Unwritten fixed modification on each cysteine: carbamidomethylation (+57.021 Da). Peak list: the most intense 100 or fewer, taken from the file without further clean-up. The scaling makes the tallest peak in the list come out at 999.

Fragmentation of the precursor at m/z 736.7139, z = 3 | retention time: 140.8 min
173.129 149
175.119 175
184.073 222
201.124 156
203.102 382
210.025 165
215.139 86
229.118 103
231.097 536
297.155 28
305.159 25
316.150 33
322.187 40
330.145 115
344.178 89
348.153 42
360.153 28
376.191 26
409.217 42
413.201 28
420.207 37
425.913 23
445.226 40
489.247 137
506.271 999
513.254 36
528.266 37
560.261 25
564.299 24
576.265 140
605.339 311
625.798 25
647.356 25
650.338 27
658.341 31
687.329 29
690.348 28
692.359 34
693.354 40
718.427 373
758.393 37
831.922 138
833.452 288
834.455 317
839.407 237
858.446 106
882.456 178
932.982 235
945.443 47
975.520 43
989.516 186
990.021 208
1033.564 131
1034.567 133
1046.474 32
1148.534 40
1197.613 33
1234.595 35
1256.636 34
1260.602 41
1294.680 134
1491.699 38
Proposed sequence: unknown
Precursor neutral mass: 2207.120 Da

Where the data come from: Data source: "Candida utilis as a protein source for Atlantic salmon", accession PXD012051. The biological material was derived from Salmo salar. Sample conditions: material: blood plasma. Protease for the digest: trypsin. Run on Q Exactive.